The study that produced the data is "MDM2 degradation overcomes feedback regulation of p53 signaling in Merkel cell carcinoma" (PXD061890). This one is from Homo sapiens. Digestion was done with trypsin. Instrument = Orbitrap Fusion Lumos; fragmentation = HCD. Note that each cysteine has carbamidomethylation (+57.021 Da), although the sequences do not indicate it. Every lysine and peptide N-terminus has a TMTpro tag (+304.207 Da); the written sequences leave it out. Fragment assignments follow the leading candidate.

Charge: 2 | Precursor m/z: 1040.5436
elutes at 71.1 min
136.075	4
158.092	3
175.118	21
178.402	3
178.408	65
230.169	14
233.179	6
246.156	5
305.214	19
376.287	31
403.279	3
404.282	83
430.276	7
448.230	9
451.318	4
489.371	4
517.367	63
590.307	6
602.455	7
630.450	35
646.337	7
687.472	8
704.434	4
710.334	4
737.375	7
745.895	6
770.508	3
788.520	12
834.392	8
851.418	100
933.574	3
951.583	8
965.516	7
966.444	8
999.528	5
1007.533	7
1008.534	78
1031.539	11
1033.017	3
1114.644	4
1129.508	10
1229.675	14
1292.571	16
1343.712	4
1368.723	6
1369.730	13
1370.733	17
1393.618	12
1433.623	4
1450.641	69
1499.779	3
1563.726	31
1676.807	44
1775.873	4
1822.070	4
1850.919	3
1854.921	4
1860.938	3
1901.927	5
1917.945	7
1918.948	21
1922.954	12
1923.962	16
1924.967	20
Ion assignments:
* 175.118 = y1 +R
* 246.156 = y2 +A
* 430.276 = y4 +AI
* 590.307 = y5 +C
* 737.375 = y6 +F
* 851.418 = y7 +N
* 966.444 = y8 +D
* 1129.508 = y9 +Y
* 1292.571 = y10 +Y
* 1393.618 = y11 +T
* 1450.641 = y12 +G
* 1563.726 = y13 +I
* 1676.807 = y14 +L
* 404.282 = b1 +V
* 517.367 = b2 +L
* 630.450 = b3 +I
* 687.472 = b4 +G
* 788.520 = b5 +T
* 951.583 = b6 +Y
* 1114.644 = b7 +Y
* 1229.675 = b8 +D
* 1343.712 = b9 +N
* 158.092 = y1-NH3
* 834.392 = y7-NH3
* 1433.623 = y12-NH3
* 770.508 = b5-H2O
* 933.574 = b6-H2O
* 376.287 = a1
* 489.371 = a2
* 602.455 = a3
* 1031.539 = parent-H2O(2+)
* 136.075 = imm. Y
* 305.214 = intact tag
Sequences that fit:
1. VLIGTYYDNFCAIAR [99%]
Chemical formula: C89[13C]7H147N21[15N]2O26S | Calculated mass: 2079.0784 Da | Error: -2.8 ppm | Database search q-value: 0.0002 | Protein: Histone-lysine N-methyltransferase EZH2 (EZH2, Q15910) | Location: 442-456 | Protein's organism: Homo sapiens | Measured neutral mass: 2079.073 Da | Stretches of unproven order: A12-I13